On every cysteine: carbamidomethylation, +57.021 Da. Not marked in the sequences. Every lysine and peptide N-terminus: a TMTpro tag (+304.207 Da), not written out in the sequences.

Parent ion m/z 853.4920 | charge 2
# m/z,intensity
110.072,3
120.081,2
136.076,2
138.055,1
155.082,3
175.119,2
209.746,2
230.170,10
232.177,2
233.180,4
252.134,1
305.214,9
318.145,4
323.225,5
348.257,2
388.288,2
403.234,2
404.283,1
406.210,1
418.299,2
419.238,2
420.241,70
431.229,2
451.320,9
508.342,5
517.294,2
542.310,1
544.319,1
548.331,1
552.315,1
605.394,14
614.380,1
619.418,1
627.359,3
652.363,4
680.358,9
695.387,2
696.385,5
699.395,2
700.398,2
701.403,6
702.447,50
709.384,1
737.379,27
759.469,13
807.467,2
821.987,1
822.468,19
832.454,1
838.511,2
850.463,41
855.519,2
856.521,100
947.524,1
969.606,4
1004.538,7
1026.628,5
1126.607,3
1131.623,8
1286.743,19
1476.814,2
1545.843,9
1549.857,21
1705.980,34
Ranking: {"DPYGLPGPPGK": "99%"}
Elemental formula: C67[13C]14H126N14[15N]4O21
Calculated mass: 1704.9696 Da
Precursor mass error: -0.1 ppm
Bond coverage: 10 of 10
Protein: Titin (TTN, A0A9F5I8Y1)
Location: 14890-14900
Taxon: Python bivittatus
Neutral mass: 1704.969 Da
Residues the ladder does not order: none
Peak labels: 856.521 = y6 | 420.241 = b1 | 702.447 = y4 | 850.463 = b5 | 1705.980 = precursor | 737.379 = b4 | 822.468 = a5 | 1286.743 = y10 | 605.394 = y3 | 759.469 = y5 | 451.320 = y1 | 305.214 = cleaved tag | 680.358 = b3 | 1004.538 = b7 | 1026.628 = y8 | 508.342 = y2 | 318.145 = internal PYG | 652.363 = a3 | 969.606 = y7 | 155.082 = internal PG | 136.076 = immonium Y | 517.294 = b2 | 431.229 = internal PYGL | 832.454 = b5-H2O | 709.384 = a4 | 252.134 = internal PGP | 406.210 = internal PGPPG | 947.524 = b6

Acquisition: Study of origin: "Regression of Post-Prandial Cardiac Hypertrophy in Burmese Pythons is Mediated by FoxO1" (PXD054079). Sample origin: Python bivittatus. Experimental condition: material: heart ventricle tissue; mixed: pooled feeding timepoints (TMT multiplex). The proteins had been digested by trypsin. Spectra were acquired on Q Exactive HF-X. Note that fragments of known charge are reported as if singly charged.